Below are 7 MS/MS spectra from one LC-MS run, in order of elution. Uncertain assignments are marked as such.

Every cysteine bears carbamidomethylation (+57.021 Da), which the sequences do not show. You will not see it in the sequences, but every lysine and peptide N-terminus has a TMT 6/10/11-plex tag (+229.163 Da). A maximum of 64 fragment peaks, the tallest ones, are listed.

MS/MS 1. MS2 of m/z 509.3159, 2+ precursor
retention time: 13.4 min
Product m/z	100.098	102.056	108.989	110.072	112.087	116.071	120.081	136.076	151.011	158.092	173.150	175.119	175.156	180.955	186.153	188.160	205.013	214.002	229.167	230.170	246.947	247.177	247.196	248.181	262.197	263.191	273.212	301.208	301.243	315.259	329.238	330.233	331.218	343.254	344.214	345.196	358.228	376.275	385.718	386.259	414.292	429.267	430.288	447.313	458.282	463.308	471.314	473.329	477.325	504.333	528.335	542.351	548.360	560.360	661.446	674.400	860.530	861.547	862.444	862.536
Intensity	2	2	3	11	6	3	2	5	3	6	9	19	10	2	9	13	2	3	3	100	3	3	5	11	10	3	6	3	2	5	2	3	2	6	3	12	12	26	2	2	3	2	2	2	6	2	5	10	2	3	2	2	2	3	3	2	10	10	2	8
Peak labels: none
Suggested sequence: unassigned

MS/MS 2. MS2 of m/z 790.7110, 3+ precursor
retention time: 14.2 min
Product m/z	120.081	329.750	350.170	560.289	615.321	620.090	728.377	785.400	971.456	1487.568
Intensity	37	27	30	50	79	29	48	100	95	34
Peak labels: none
Suggested sequence: unidentified

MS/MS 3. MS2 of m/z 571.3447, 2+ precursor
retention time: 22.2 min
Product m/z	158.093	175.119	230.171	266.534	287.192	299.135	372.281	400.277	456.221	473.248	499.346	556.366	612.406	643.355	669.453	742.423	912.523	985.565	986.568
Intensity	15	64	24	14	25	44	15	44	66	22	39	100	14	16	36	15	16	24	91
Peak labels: none
Suggested sequence: unknown

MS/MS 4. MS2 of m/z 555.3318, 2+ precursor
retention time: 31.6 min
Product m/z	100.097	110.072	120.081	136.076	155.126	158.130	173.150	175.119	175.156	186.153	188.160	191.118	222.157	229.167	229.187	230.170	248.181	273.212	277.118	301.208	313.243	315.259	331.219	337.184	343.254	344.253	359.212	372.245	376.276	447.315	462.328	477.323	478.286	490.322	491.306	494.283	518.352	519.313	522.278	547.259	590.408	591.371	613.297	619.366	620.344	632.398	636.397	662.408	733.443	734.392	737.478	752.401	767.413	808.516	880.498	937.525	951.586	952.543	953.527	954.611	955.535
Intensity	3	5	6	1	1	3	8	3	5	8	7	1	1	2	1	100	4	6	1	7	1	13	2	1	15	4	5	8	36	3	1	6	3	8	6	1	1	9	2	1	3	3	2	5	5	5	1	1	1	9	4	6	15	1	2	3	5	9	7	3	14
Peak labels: none
Suggested sequence: unknown

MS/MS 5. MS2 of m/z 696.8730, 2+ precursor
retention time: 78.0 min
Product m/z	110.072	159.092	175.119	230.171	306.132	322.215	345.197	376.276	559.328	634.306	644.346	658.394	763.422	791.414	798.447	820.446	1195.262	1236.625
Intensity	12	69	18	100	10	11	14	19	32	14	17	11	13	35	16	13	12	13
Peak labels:
ion	m/z
y1 +R	175.119
y6	820.446
b1 +D	345.197
b4 +IDA	644.346
b5 +F	791.414
a5	763.422
Imm-W	159.092
intact tag	230.171
Suggested sequence: DIDAFWLQR [90%]
Theoretical neutral mass: 1391.7400 Da | Cleavages seen: 5 of 8 | Taxon: Danio rerio

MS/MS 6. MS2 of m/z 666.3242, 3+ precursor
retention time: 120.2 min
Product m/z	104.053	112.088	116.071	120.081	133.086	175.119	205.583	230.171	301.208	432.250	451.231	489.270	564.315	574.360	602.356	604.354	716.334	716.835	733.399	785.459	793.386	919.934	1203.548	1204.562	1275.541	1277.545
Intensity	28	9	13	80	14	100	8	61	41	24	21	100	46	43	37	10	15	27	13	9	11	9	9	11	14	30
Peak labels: none
Suggested sequence: unassigned

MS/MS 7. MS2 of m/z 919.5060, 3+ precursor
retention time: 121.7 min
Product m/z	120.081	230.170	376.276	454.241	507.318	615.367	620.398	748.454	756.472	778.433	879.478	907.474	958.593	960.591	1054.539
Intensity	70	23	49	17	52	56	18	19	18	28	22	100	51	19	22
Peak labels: none
Suggested sequence: unassigned
A peptide near this m/z would explain some peaks: GSLQYEFASEILQTPIQLMK, 3+, precursor 918.84. Ions: y1 376.276, y2 507.318, b4 615.367, y3 620.398, y4 748.454, b5 778.433, b6 907.474, y6 958.593, b7 1054.539

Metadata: The sample analysed here came from Danio rerio. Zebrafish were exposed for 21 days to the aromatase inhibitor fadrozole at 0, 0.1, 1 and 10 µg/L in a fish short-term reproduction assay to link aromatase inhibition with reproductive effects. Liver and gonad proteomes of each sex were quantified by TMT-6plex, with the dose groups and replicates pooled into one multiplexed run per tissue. Proteins were cut into peptides with trypsin. Acquisition was done on Q Exactive.